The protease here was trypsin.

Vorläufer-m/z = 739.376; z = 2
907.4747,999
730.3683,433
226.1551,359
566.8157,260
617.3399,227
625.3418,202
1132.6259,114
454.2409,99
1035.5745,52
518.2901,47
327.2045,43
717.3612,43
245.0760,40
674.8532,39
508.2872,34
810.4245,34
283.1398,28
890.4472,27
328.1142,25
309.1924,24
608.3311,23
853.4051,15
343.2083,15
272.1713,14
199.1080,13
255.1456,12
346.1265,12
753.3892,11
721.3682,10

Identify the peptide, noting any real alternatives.
EDTPKPGQPGQAPR (firm, 99%)

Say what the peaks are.
internal TP	199.1080
internal PK	226.1551
b2	245.0760
y2-NH3	255.1456
y2	272.1713
internal PGQ	283.1398
internal TPK-H2O	309.1924
internal TPK	327.2045
b3-H2O	328.1142
y3	343.2083
b3	346.1265
y9(2+)	454.2409
internal PKPGQ	508.2872
y10(2+)	518.2901
y11(2+)	566.8157
y12-H2O(2+)	608.3311
y12(2+)	617.3399
y6	625.3418
y13(2+)	674.8532
prec-H2O(2+)	730.3683
y7	753.3892
y8	810.4245
b8	853.4051
y9-NH3	890.4472
y9	907.4747
y10	1035.5745
y11	1132.6259

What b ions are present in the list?
b2, b3 and b8.

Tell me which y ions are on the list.
y2, y3, y6, y7, y8, y9, y10, y11, y12 and y13.

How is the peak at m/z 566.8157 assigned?
m/z 566.8157 is due to y11(2+), that is, the last 11 residues (PKPGQPGQAPR), charge 2+.

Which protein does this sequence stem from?
Small ribosomal subunit protein eS26y (RPS26A, P49206), residues 106 to 119 (other genes whose proteins hold it: 3).